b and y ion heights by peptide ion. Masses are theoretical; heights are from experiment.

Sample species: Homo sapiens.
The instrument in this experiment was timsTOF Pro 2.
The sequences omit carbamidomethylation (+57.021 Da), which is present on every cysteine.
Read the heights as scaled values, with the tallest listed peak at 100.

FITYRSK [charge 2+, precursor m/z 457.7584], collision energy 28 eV
mz 261.160 | intensity 29.8 | ann b2
mz 362.207 | intensity 36.7 | ann b3
mz 390.246 | intensity 17.8 | ann y3
mz 553.309 | intensity 62.5 | ann y4
mz 654.357 | intensity 100.0 | ann y5
mz 767.441 | intensity 30.9 | ann y6

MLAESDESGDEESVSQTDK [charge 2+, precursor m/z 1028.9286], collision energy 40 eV
mz 316.169 | intensity 76.4 | ann b3
mz 491.246 | intensity 55.1 | ann y4
mz 532.244 | intensity 38.6 | ann b5
mz 578.278 | intensity 76.4 | ann y5
mz 647.271 | intensity 88.2 | ann b6
mz 677.346 | intensity 66.9 | ann y6
mz 764.378 | intensity 47.2 | ann y7
mz 776.313 | intensity 52.7 | ann b7
mz 863.345 | intensity 100.0 | ann b8
mz 893.421 | intensity 39.4 | ann y8
mz 920.367 | intensity 65.3 | ann b9
mz 1035.394 | intensity 46.5 | ann b10
mz 1137.491 | intensity 46.5 | ann y10
mz 1281.544 | intensity 75.6 | ann y12
mz 1380.511 | intensity 37.0 | ann b13
mz 1410.587 | intensity 36.2 | ann y13
mz 1479.579 | intensity 48.8 | ann b14
mz 1612.646 | intensity 31.5 | ann y15

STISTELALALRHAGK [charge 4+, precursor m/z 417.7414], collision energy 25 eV
mz 468.791 | intensity 79.6 | ann y9^2
mz 568.331 | intensity 42.6 | ann y5
mz 640.378 | intensity 100.0 | ann y12^2
mz 681.415 | intensity 58.3 | ann y6
mz 683.894 | intensity 87.9 | ann y13^2
mz 752.453 | intensity 67.6 | ann y7
mz 865.537 | intensity 38.9 | ann y8
mz 936.574 | intensity 56.5 | ann y9

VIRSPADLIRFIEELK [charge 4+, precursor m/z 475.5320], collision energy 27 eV
mz 456.293 | intensity 99.2 | ann b4
mz 518.282 | intensity 71.1 | ann y4
mz 524.313 | intensity 100.0 | ann y8^2
mz 631.366 | intensity 37.2 | ann y5
mz 638.369 | intensity 76.0 | ann y10^2
mz 722.414 | intensity 86.8 | ann y12^2
mz 739.410 | intensity 41.3 | ann b7
mz 778.435 | intensity 36.4 | ann y6